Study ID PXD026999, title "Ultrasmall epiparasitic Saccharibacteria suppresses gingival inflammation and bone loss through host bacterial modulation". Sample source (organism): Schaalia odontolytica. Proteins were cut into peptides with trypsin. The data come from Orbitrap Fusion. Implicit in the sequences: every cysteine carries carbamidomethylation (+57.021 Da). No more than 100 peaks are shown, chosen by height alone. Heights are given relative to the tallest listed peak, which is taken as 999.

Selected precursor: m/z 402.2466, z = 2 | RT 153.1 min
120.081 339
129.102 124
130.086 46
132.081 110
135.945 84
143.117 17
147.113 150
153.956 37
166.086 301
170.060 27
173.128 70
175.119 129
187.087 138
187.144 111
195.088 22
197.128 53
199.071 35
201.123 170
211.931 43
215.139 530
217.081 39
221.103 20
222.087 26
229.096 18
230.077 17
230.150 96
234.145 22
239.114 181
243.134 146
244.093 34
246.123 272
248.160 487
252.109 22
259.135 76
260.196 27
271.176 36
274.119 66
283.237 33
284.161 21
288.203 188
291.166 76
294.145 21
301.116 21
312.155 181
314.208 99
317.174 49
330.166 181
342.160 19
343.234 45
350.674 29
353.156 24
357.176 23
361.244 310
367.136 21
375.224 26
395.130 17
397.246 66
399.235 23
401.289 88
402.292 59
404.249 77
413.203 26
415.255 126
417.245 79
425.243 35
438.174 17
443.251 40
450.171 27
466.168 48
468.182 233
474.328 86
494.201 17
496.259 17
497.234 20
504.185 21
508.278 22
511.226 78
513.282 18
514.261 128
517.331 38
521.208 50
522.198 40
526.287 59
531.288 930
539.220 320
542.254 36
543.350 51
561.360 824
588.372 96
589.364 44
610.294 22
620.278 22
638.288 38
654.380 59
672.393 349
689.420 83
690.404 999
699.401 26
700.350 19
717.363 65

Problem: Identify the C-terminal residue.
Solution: Lysine (K).

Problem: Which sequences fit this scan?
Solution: IESLLTK
Estimated probability: 99%
Alternative assignments: none found

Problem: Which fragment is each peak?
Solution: [(147.113, "y1"), (248.160, "y2"), (361.244, "y3"), (474.328, "y4"), (561.360, "y5"), (690.404, "y6"), (243.134, "b2"), (330.166, "b3"), (443.251, "b4"), (129.102, "y1-H2O"), (130.086, "y1-NH3"), (230.150, "y2-H2O"), (343.234, "y3-H2O"), (543.350, "y5-H2O"), (672.393, "y6-H2O"), (312.155, "b3-H2O"), (425.243, "b4-H2O"), (215.139, "a2"), (415.255, "a4"), (173.128, "internal SL-CO"), (199.071, "internal ES-H2O"), (201.123, "internal SL"), (217.081, "internal ES"), (314.208, "internal SLL")]